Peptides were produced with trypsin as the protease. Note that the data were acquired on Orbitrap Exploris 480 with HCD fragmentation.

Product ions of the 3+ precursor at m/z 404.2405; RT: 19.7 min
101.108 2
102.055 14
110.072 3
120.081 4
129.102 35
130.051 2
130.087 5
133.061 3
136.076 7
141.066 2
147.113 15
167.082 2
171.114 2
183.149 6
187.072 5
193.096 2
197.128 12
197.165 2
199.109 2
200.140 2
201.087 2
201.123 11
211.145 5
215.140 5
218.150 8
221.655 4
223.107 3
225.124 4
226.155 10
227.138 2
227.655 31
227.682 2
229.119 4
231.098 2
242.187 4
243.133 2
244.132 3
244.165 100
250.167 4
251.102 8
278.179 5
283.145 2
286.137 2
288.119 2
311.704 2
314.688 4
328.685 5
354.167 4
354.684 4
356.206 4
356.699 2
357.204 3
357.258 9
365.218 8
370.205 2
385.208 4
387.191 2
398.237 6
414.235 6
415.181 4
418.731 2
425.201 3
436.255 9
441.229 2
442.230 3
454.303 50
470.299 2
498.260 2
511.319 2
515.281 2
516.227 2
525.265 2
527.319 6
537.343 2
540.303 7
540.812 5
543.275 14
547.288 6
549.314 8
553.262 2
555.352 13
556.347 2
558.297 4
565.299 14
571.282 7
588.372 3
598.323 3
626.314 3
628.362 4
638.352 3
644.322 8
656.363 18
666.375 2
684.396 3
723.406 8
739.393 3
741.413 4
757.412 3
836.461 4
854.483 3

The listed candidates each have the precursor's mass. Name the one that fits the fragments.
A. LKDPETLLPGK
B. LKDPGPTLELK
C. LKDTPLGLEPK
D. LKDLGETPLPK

D = LKDLGETPLPK. Matches among the b and y ions: 4 for A, 4 for B, 5 for C and 15 for D.

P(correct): 99%
Peak labels: 101.108 immonium K, 102.055 immonium E, 129.102 y1-H2O, 130.087 y1-NH3, 147.113 y1, 171.114 internal LG, 183.149 internal PL-CO, 187.072 internal GE, 199.109 internal TP, 201.123 internal DL-CO, 211.145 internal PL, 226.155 y2-H2O, 227.138 y2-NH3, 227.655 y4++, 229.119 internal DL, 231.098 internal ET, 242.187 b2, 244.132 internal KD, 244.165 y2, 278.179 y5++, 288.119 internal GET, 328.685 b6++, 370.205 b7-H2O++, 398.237 prec-H2O+++, 414.235 internal KDLG, 415.181 internal DLGE, 418.731 b8-H2O++, 454.303 y4, 470.299 b4, 527.319 b5, 537.343 y5-H2O, 540.303 y10-H2O++, 549.314 y10++, 555.352 y5, 638.352 b6-H2O, 656.363 b6, 684.396 y6, 723.406 y7-H2O, 739.393 b7-H2O, 741.413 y7, 757.412 b7, 836.461 b8-H2O